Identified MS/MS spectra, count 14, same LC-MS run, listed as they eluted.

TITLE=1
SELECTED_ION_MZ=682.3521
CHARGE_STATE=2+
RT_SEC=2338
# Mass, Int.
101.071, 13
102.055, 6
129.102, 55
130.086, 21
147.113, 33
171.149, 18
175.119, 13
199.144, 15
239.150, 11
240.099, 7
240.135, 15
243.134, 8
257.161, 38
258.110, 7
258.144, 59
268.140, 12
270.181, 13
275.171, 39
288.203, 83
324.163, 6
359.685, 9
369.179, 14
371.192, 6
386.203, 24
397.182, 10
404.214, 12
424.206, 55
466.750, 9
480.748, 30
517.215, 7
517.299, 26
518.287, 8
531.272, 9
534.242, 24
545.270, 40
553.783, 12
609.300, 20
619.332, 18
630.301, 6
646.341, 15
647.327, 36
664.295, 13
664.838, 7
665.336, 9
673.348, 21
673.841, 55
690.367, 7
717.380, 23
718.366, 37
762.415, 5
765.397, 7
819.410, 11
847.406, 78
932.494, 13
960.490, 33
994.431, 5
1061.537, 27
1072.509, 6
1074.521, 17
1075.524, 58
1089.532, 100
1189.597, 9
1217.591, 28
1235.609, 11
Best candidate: [-17.0265]-QREHIAELEQK
Confidence in the match: 0.99
Assignments: Imm-Q (101.07), Imm-E (102.06), y1-H2O (129.10), y1-NH3 (130.09), y1 (147.11), internal-EQ-H2O (240.10), internal-EL (243.13), y2-H2O (257.16), internal-EQ (258.11), y2-NH3 (258.14), b2 (268.14), y2 (275.17), b5²⁺ (324.16), b6²⁺ (359.69), internal-LEQ (371.19), y3-H2O (386.20), b3 (397.18), y3 (404.21), b7²⁺ (424.21), b8²⁺ (480.75), b4-NH3 (517.22), y4 (517.30), b4 (534.24), b9²⁺ (545.27), b10²⁺ (609.30), a5 (619.33), b5-NH3 (630.30), y5 (646.34), b5 (647.33), p-H2O²⁺ (673.35), p-NH3²⁺ (673.84), a6 (690.37), y6 (717.38), b6 (718.37), a7 (819.41), b7 (847.41), a8 (932.49), b8 (960.49), a9 (1061.54), b9-NH3 (1072.51), b9 (1089.53), a10 (1189.60), b10 (1217.59)

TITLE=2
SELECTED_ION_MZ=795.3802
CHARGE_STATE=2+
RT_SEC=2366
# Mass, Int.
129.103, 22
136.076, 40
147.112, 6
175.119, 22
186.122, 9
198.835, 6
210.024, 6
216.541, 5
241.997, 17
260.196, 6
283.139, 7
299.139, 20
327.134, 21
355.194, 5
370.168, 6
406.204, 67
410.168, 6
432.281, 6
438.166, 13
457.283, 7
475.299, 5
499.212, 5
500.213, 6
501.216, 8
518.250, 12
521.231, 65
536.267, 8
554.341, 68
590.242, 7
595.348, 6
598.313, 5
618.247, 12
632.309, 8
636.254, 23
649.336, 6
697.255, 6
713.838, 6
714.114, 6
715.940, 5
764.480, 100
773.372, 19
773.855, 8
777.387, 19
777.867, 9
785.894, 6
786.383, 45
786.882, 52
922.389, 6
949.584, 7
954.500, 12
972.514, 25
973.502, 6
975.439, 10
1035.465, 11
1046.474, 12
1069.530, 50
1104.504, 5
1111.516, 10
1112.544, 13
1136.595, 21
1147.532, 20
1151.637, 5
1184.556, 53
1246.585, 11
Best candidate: YYVTATVRDDGSSR
Confidence in the match: 0.90
Assignments: Imm-Y (136.08), y1 (175.12), a2 (299.14), b2 (327.13), y4 (406.20), y5 (521.23), y6-H2O (618.25), y12²⁺ (632.31), y6 (636.25), y13²⁺ (713.84), p-H2O²⁺ (786.38), p-H2O²⁺+i (786.88), b8 (954.50), y9-NH3 (975.44), y10-NH3 (1046.47), b9 (1069.53), y11-NH3 (1147.53), b10 (1184.56), y12-NH3 (1246.59)

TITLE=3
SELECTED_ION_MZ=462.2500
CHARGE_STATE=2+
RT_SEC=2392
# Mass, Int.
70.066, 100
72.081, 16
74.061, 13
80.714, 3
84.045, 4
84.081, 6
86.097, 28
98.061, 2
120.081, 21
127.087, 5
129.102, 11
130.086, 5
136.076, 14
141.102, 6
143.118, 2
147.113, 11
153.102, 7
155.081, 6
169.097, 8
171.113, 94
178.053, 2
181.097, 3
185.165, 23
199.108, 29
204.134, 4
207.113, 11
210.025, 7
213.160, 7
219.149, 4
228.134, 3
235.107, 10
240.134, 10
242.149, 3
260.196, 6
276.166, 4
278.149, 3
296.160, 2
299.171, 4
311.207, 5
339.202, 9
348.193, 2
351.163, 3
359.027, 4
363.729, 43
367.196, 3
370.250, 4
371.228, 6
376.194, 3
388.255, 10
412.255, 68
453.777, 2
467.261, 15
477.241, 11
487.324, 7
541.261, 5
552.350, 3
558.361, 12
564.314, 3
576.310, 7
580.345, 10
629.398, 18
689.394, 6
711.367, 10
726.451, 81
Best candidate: YALVTGGSR
Confidence in the match: 0.90
Assignments: Imm-V (72.08), Imm-T (74.06), Imm-L/I (86.10), Imm-Y (136.08), a2 (207.11), b2 (235.11), b3 (348.19), y4 (376.19), y5 (477.24), y6 (576.31), y7 (689.39)

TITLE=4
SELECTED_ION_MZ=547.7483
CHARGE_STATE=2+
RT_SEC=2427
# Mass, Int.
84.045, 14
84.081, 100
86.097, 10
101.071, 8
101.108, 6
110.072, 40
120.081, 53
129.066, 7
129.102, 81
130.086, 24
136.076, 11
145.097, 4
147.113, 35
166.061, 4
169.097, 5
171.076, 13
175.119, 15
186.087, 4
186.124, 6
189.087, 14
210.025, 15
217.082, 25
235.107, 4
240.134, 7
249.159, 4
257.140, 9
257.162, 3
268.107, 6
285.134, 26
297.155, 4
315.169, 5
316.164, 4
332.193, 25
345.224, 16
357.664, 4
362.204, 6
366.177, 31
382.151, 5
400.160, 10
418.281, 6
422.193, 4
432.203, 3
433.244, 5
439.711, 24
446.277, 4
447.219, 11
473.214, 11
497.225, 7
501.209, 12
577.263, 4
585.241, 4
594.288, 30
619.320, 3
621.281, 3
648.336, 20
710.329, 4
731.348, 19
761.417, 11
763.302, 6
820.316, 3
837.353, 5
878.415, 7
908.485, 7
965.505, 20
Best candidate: TDFHFDGQK
Confidence in the match: 0.99
Assignments: Imm-Q-NH3 (84.05), Imm-K-NH3 (84.08), Imm-Q (101.07), Imm-K (101.11), Imm-H (110.07), Imm-F (120.08), y1-H2O (129.10), y1-NH3 (130.09), y1 (147.11), internal-GQ (186.09), a2 (189.09), b2 (217.08), internal-FH-CO (257.14), y2-H2O (257.16), internal-FH (285.13), y3-NH3 (315.17), y3 (332.19), y6-NH3²⁺ (357.66), y6²⁺ (366.18), b6²⁺ (382.15), internal-DFH (400.16), internal-FHF (432.20), y7²⁺ (439.71), y4 (447.22), a4 (473.21), y8²⁺ (497.23), b4 (501.21), y5-NH3 (577.26), y5 (594.29), y6 (731.35), b6 (763.30), y7 (878.42)
Likely interfering peptide: KGFITSDAVR, 2+, precursor 547.31. Ions: y1 (175.12), b2 (186.12), y3 (345.22), b4 (446.28), y7 (761.42), y8 (908.49), y9 (965.51)

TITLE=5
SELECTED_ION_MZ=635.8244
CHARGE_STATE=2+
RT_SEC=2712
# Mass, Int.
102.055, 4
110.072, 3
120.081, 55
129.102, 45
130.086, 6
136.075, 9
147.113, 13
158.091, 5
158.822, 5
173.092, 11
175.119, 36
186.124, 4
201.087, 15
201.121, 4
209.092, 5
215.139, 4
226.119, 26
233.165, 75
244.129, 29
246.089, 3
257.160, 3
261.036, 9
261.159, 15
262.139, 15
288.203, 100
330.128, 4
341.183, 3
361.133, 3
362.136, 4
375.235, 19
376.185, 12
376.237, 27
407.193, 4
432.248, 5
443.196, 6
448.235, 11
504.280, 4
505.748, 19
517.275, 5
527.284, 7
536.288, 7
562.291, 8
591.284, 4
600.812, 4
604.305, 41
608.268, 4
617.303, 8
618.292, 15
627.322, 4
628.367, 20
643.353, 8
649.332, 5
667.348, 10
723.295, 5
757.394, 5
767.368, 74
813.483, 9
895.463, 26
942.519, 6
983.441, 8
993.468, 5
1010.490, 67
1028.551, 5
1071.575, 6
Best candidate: FIDKYSNDLR
Confidence in the match: 0.99
Assignments: Imm-F (120.08), Imm-Y (136.08), y1-NH3 (158.09), y1 (175.12), a2 (233.17), internal-DK (244.13), b2 (261.16), y2 (288.20), b3 (376.19), internal-DKY (407.19), y7²⁺ (448.24), b4 (504.28), y8²⁺ (505.75), y4 (517.28), y9²⁺ (562.29), y5 (604.31), b5-H2O (649.33), b5 (667.35), y6 (767.37), y7 (895.46), b8 (983.44), y8-NH3 (993.47), y8 (1010.49)

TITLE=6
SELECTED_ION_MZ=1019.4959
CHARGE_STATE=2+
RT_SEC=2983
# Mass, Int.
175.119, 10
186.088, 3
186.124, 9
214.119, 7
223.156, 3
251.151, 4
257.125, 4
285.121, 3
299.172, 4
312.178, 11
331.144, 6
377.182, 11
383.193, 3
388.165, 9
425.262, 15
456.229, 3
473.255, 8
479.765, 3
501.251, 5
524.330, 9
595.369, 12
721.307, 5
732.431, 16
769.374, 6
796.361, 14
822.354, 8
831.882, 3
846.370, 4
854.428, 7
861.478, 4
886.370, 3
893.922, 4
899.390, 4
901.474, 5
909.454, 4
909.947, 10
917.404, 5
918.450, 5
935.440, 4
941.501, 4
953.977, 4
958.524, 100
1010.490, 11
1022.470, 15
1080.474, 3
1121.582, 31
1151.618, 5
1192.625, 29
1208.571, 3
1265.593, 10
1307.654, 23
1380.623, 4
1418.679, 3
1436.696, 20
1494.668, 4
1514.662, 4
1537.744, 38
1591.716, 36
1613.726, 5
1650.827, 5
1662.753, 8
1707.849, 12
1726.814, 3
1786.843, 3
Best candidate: MAQGLTEDAYPEHAVIHR
Confidence in the match: 0.99
Assignments: y1 (175.12), internal-QG (186.09), internal-AQG (257.13), internal-QGL (299.17), y2 (312.18), b3 (331.14), b4 (388.17), y3 (425.26), a5 (473.26), b5 (501.25), y4 (524.33), y5 (595.37), y6 (732.43), y13²⁺ (769.37), b8 (846.37), y15²⁺ (854.43), y7 (861.48), b9-H2O (899.39), y16-H2O²⁺ (909.45), y16-NH3²⁺ (909.95), b9 (917.40), y16²⁺ (918.45), y8-NH3 (941.50), y17²⁺ (953.98), y8 (958.52), p-H2O²⁺ (1010.49), b10 (1080.47), y9 (1121.58), y10 (1192.63), y11 (1307.65), y12-H2O (1418.68), y12 (1436.70), b14 (1514.66), y13 (1537.74), b15 (1613.73), y14 (1650.83), y15 (1707.85), b16 (1726.81)
Likely interfering peptide: HLYGDNADHIAETGLTPGR, 2+, precursor 1019.00. Ions: b2 (251.15), b8 (886.37), y9 (901.47), y11 (1151.62), b14 (1494.67), y17 (1786.84)

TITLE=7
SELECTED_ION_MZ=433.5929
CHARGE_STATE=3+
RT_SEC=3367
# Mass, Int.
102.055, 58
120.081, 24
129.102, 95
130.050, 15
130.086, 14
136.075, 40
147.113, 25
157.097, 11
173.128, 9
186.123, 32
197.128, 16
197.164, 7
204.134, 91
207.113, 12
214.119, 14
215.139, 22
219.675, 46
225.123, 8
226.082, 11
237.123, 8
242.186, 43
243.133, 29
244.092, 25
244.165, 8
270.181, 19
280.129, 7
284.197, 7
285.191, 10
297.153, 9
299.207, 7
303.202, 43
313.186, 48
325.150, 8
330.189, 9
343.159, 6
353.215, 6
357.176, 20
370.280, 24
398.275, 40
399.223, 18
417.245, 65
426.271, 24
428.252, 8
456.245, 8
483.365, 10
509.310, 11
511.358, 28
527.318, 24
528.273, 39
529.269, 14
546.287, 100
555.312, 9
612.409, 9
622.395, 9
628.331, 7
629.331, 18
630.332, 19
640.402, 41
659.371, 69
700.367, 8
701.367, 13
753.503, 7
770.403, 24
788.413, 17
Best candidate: LKGVLELENVGK
Confidence in the match: 0.99
Assignments: Imm-E (102.06), y1-H2O (129.10), y1-NH3 (130.09), y1 (147.11), internal-GV (157.10), y2-H2O (186.12), y2 (204.13), internal-NV (214.12), internal-LE-CO (215.14), internal-LE-H2O (225.12), internal-EN-H2O (226.08), b2 (242.19), internal-LE (243.13), internal-EN (244.09), internal-GVL (270.18), y3-H2O (285.19), b3 (299.21), y3 (303.20), internal-ENV-H2O (325.15), y6²⁺ (330.19), internal-ENV (343.16), internal-LEN (357.18), a4 (370.28), b4 (398.28), internal-GVLE (399.22), y4 (417.25), internal-LENV (456.25), a5 (483.37), b5 (511.36), y5-H2O (528.27), y5 (546.29), a6 (612.41), b6-H2O (622.40), b6 (640.40), y6 (659.37), y7-H2O (770.40), y7 (788.41)

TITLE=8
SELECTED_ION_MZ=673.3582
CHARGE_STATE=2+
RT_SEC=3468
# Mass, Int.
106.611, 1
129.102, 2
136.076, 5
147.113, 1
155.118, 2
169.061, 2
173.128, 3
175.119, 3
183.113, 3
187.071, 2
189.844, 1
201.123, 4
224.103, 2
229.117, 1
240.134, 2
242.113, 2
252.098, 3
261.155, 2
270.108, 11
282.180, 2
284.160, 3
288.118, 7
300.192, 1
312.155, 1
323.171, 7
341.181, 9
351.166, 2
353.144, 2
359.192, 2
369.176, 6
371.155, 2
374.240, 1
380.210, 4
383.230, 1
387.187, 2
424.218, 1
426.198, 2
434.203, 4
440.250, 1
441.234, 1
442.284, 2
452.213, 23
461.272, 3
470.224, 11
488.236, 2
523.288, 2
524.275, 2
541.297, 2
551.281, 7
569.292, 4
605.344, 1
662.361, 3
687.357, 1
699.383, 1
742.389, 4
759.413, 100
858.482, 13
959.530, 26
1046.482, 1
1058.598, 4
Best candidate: EGTVTVPGYGPIR
Confidence in the match: 0.99
Assignments: Imm-Y (136.08), b2-H2O (169.06), internal-TV-CO (173.13), y1 (175.12), internal-TV-H2O (183.11), b2 (187.07), internal-TV (201.12), b3-H2O (270.11), internal-VTV-H2O (282.18), b3 (288.12), internal-VTV (300.19), y6-NH3²⁺ (323.17), a4 (359.19), b4-H2O (369.18), y7²⁺ (380.21), b4 (387.19), b5-H2O (470.22), b5 (488.24), b6-H2O (569.29), y5 (605.34), y6 (662.36), y7-NH3 (742.39), y7 (759.41), y8 (858.48), y9 (959.53), y10 (1058.60)

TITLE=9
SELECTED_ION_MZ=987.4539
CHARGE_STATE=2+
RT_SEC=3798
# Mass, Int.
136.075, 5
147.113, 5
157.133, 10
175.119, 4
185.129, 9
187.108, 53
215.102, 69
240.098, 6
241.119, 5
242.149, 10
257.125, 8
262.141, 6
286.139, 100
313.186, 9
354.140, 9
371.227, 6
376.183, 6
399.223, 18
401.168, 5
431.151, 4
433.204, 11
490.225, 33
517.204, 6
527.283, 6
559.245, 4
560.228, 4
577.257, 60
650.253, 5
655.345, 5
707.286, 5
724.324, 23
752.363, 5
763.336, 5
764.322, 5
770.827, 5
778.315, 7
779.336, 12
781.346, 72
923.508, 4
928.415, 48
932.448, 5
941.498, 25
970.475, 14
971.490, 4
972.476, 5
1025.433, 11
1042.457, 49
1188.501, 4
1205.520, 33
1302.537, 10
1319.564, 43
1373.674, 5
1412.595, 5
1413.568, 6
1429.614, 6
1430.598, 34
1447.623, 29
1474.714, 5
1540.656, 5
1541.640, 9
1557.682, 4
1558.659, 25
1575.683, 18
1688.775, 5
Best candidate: DVALQQNYNFGFSGGNDK
Confidence in the match: 0.99
Assignments: Imm-Y (136.08), y1 (147.11), internal-AL-CO (157.13), internal-AL (185.13), a2 (187.11), b2 (215.10), internal-LQ (242.15), internal-QQ (257.13), y2 (262.14), b3 (286.14), internal-ALQ (313.19), a4 (371.23), y3 (376.18), b4 (399.22), y4 (433.20), y5 (490.23), b5 (527.28), y6-H2O (559.25), y6-NH3 (560.23), y6 (577.26), b6 (655.35), y7 (724.32), b7-NH3 (752.36), y8-H2O (763.34), y8-NH3 (764.32), y14-H2O²⁺ (779.34), y8 (781.35), y9 (928.42), b8 (932.45), y10-NH3 (1025.43), y10 (1042.46), y11-NH3 (1188.50), y11 (1205.52), y12-NH3 (1302.54), y12 (1319.56), y13-H2O (1429.61), y13-NH3 (1430.60), y13 (1447.62), y14-H2O (1557.68), y14-NH3 (1558.66), y14 (1575.68), y15 (1688.78)

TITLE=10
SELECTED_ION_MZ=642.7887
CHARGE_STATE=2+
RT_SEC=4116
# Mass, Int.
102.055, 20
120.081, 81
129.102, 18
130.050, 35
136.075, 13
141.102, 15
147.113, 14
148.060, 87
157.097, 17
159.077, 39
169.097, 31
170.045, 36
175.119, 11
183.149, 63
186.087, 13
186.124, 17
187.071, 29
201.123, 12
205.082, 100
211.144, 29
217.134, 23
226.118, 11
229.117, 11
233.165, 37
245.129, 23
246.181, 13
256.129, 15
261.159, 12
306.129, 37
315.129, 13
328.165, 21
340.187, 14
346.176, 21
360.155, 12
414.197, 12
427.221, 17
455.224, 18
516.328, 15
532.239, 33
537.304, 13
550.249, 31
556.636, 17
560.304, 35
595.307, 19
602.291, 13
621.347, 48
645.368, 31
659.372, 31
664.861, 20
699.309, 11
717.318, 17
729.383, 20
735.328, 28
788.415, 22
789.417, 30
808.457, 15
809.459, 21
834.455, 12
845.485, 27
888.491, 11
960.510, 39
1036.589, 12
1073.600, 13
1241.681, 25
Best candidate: VGSAGTFDPFTGE
Confidence in the match: 0.90
Assignments: Imm-E (102.06), Imm-F (120.08), a2 (129.10), y1-H2O (130.05), y1 (148.06), b2 (157.10), y2-H2O (187.07), y2 (205.08), b3-H2O (226.12), y3 (306.13), internal-PFT-H2O (328.17), internal-PFT (346.18), internal-FDP (360.16), b6-H2O (455.22), y5-H2O (532.24), y5 (550.25), b7-H2O (602.29), b8-H2O (717.32), b8 (735.33)
Likely interfering peptide: APLPGTITGINVEVGQEVK, 3+, precursor 641.36. Ions: y1 (147.11), b2 (169.10), y2 (246.18), b6 (537.30), y5 (560.30), y6 (659.37), y7 (788.42), b9 (808.46)

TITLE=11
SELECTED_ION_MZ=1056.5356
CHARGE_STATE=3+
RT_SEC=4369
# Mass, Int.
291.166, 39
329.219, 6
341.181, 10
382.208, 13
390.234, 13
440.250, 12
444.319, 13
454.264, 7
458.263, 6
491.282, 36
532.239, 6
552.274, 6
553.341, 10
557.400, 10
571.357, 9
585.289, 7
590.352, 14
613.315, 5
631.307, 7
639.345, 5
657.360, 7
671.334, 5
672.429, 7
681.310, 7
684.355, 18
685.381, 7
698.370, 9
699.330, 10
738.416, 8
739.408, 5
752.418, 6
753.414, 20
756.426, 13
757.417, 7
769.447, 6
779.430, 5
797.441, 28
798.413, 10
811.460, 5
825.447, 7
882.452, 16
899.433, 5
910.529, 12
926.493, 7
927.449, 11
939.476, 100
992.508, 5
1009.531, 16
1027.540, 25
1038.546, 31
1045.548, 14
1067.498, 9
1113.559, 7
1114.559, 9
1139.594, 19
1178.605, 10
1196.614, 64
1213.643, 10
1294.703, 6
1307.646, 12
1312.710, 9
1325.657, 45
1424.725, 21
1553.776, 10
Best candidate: VSGLTINASTTPAVNSTEVEGTVGEYVTVSGK
Confidence in the match: 0.99
Assignments: y3 (291.17), internal-PAVN (382.21), y4 (390.23), b5-H2O (440.25), b5 (458.26), y5 (491.28), y6 (590.35), b7 (685.38), b8-H2O (738.42), y7 (753.41), b8 (756.43), b9-H2O (825.45), y8 (882.45), b10-H2O (926.49), y9 (939.48), b11-H2O (1027.54), y10 (1038.55), b11 (1045.55), y11 (1139.59), y12-H2O (1178.61), y12 (1196.61), b13 (1213.64), b14-H2O (1294.70), y13-H2O (1307.65), b14 (1312.71), y13 (1325.66), y14 (1424.73), y15 (1553.78)

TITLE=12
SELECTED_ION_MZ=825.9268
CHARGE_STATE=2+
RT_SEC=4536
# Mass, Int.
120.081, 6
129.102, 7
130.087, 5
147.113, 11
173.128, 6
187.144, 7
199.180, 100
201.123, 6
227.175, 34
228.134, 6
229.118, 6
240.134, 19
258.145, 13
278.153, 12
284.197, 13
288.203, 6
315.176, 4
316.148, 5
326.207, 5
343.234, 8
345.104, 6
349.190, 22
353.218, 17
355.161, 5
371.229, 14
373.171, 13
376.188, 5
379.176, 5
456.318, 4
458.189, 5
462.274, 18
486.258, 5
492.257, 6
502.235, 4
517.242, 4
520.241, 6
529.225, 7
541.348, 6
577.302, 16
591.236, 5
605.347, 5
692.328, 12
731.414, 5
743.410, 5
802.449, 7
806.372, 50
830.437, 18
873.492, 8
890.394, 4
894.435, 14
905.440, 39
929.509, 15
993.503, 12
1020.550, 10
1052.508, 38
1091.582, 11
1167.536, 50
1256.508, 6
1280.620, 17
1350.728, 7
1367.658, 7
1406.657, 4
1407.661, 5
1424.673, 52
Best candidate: LIGSLDFVNDDIAMK
Confidence in the match: 0.99
Assignments: Imm-F (120.08), y1-H2O (129.10), y1-NH3 (130.09), y1 (147.11), internal-SL-CO (173.13), a2 (199.18), internal-SL (201.12), b2 (227.18), internal-LD (229.12), internal-IGS-H2O (240.13), internal-IGS (258.15), y2 (278.15), b3 (284.20), internal-SLD (316.15), a4 (343.23), internal-NDD (345.10), y3 (349.19), b4-H2O (353.22), b4 (371.23), internal-GSLD (373.17), internal-LDF (376.19), internal-NDDI (458.19), y4 (462.27), y5 (577.30), y6 (692.33), y7 (806.37), y8 (905.44), y9 (1052.51), y10 (1167.54), y11 (1280.62), y12 (1367.66), y13-H2O (1406.66), y13-H2O+i (1407.66), y13 (1424.67)

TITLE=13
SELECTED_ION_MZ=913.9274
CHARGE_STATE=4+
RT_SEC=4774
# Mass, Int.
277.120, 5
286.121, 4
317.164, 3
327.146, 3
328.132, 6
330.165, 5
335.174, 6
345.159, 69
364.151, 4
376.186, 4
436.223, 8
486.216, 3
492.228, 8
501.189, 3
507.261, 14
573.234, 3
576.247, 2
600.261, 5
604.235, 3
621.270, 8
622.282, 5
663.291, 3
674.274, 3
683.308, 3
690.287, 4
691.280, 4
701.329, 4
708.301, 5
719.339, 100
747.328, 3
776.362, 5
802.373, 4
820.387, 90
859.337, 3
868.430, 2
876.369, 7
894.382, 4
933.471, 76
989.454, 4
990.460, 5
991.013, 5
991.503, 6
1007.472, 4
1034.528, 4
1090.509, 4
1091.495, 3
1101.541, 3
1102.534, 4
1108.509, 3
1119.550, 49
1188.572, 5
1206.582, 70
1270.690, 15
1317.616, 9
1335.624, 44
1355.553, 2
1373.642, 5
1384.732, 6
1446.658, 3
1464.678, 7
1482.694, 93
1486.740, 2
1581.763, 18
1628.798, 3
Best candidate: YLENYDAQDDQMVSPAAIAALGDVYAHNNQLDK
Confidence in the match: 0.90
Assignments: b5 (683.31), y7 (868.43), y18-H2O²⁺ (933.47), y19²⁺ (991.01), y20²⁺ (1034.53), y9 (1102.53), b11 (1355.55), y12 (1373.64), y13 (1486.74), y15 (1628.80)
Likely interfering peptide: NMVFESWLTPDATGMK, 2+, precursor 913.93. Ions: y3 (335.17), b3 (345.16), y4 (436.22), b4 (492.23), y5 (507.26), b5 (621.27), b6 (708.30), y7 (719.34), y8 (820.39), b7 (894.38), b8 (1007.47), y10 (1119.55), y11 (1206.58), y12 (1335.62), y13 (1482.69), y14 (1581.76)

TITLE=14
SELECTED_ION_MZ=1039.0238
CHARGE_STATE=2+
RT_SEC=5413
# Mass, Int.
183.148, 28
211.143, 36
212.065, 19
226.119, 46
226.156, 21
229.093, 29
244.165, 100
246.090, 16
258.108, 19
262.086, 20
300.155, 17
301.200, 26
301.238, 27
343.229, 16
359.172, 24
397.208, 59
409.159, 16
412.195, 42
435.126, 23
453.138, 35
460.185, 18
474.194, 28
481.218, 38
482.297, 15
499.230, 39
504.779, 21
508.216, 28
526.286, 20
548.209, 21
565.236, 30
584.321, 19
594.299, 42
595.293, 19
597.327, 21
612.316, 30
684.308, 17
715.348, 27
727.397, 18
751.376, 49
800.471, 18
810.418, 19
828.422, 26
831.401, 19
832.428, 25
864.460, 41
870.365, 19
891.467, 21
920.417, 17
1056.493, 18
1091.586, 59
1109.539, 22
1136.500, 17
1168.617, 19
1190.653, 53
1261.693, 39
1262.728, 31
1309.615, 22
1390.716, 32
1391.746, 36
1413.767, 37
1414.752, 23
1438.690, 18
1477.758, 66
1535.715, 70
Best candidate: NNGGGSLSEAVNIINM[+15.9949]FVPK
Confidence in the match: 0.99
Assignments: b2-NH3 (212.07), y2-H2O (226.16), b2 (229.09), y2 (244.17), internal-EAV (300.16), y3 (343.23), internal-NM[+15.9949]FV (508.22), y6 (751.38), y7 (864.46), b10-NH3 (870.37), y9 (1091.59), y10 (1190.65), y11 (1261.69), b14-NH3 (1309.62), y12 (1390.72), y13-CH4SO (1413.77), y13 (1477.76)

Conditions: The sample material stems from Segatella baroniae B14. The enzyme used for digestion was trypsin. MS/MS on Q Exactive HF, fragmentation by HCD.